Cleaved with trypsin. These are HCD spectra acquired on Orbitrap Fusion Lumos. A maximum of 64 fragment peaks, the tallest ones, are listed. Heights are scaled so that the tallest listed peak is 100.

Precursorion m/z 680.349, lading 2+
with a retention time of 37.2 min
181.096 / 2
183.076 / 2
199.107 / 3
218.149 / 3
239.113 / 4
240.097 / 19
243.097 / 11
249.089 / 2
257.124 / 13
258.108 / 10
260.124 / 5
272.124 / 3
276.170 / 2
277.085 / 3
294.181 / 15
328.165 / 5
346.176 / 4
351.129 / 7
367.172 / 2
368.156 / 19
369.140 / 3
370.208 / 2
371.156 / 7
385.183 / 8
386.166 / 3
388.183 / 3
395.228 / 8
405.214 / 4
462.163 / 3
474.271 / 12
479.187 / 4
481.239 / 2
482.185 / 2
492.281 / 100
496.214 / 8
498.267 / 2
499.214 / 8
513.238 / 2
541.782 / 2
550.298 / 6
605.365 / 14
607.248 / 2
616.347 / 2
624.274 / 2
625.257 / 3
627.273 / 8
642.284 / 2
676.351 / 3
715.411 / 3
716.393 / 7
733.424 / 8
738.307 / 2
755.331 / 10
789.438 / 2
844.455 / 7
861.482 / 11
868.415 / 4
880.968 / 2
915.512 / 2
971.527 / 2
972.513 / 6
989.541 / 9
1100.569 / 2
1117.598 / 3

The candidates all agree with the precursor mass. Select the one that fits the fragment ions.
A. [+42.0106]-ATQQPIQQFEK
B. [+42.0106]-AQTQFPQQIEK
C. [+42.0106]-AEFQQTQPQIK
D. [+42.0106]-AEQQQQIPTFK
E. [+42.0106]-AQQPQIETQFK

D ([+42.0106]-AEQQQQIPTFK). The b and y ion matches total 0 for A, 0 for B, 2 for C, 14 for D and 1 for E.

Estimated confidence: secure
Fragment matches:
| m/z | ion |
|---|---|
| 294.181 | y2+ |
| 395.228 | y3+ |
| 492.281 | y4+ |
| 605.365 | y5+ |
| 733.424 | y6+ |
| 861.482 | y7+ |
| 989.541 | y8+ |
| 1117.598 | y9+ |
| 243.097 | b2+ |
| 371.156 | b3+ |
| 499.214 | b4+ |
| 627.273 | b5+ |
| 755.331 | b6+ |
| 868.415 | b7+ |
| 276.170 | y2-H2O+ |
| 474.271 | y4-H2O+ |
| 715.411 | y6-H2O+ |
| 716.393 | y6-NH3+ |
| 844.455 | y7-NH3+ |
| 971.527 | y8-H2O+ |
| 972.513 | y8-NH3+ |
| 1100.569 | y9-NH3+ |
| 550.298 | y9-H2O++ |
| 482.185 | b4-NH3+ |
| 738.307 | b6-NH3+ |
| 181.096 | internal PT-H2O |
| 199.107 | internal PT |
| 240.097 | internal EQ-H2O |
| 257.124 | internal QQ |
| 258.108 | internal EQ |
| 328.165 | internal PTF-H2O |
| 346.176 | internal PTF |
| 368.156 | internal EQQ-H2O |
| 370.208 | internal QQI |
| 385.183 | internal QQQ |
| 386.166 | internal EQQ |
| 498.267 | internal QQQI |
| 513.238 | internal QQQQ |